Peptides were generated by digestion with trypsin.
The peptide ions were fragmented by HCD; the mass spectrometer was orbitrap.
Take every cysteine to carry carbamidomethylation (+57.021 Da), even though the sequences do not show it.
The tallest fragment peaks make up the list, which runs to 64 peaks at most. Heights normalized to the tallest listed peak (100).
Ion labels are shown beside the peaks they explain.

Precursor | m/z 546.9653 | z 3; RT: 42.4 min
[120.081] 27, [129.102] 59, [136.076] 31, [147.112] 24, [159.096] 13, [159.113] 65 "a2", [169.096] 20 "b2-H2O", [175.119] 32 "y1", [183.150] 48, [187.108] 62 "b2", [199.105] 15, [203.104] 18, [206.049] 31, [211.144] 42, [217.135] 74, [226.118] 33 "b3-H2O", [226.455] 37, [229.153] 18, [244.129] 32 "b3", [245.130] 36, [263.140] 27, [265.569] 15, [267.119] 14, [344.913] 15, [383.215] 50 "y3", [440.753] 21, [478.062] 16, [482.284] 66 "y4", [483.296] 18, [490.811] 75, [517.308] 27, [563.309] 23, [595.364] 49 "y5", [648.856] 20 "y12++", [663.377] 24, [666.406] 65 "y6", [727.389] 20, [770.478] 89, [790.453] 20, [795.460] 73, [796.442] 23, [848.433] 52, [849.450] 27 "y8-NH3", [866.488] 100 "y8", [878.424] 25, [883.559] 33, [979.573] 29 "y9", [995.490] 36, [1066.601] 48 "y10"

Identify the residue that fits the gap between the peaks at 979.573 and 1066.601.
That is a gap of 87.028, so it matches serine (S) (residue mass 87.032).

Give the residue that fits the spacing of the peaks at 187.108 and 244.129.
A gap of 57.021 fits glycine (G), residue mass 57.021.

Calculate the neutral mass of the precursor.
A neutral mass of 1637.874 Da follows from (m/z − 1.00728) × 3.

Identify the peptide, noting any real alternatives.
VSGVTESLAEAIVAHR
Est. probability: 99%

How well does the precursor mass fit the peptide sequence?
theoretical_mz=546.9652; error=+0.2 ppm.

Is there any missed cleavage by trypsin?
The peptide contains none.

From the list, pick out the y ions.
y1, y3, y4, y5, y6, y8, y9, y10 and y12.